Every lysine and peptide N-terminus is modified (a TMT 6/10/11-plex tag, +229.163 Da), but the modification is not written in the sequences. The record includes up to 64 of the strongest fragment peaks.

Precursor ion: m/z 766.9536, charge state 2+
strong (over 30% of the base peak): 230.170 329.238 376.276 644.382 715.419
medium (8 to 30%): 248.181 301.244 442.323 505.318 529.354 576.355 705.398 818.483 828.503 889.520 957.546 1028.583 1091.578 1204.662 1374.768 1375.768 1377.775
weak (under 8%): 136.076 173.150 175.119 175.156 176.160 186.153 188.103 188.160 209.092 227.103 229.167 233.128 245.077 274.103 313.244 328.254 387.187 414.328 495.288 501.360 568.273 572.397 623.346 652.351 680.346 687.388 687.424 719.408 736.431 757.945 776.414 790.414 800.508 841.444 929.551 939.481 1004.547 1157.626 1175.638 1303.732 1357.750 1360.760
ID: VLSDAIEAEK (very high, 99%)
Modifications: only the fixed ones
Chemical formula: C62[13C]8H119N13[15N]2O22
Protein's organism: Drosophila melanogaster
Precursor neutral mass: 1531.893 Da
Annotation:
cleaved tag	230.170
b4	644.382
b1	329.238
y1	376.276
b5	715.419
a1	301.244
y3	576.355
y6	889.520
y4	705.398
b2	442.323
b6	828.503
b7	957.546
y8	1091.578
y9	1204.662
y2	505.318
y5	818.483
b8	1028.583
b3	529.354
b9	1157.626
y7	1004.547
p-H2O++	757.945
a6	800.508
a2	414.328
internal LSDA	387.187
y4-H2O	687.388
a5	687.424
a7	929.551
a3	501.360
internal SDA	274.103

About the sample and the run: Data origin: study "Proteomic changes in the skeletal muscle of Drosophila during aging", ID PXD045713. The sample was obtained from Drosophila melanogaster. Experimental condition: run type: fraction series; strain: w1118; material: thorax (skeletal muscle), male; mixed conditions: age 1 week and 8 weeks; fraction: 13. Digestion was done with trypsin. Measured on Orbitrap Fusion (HCD).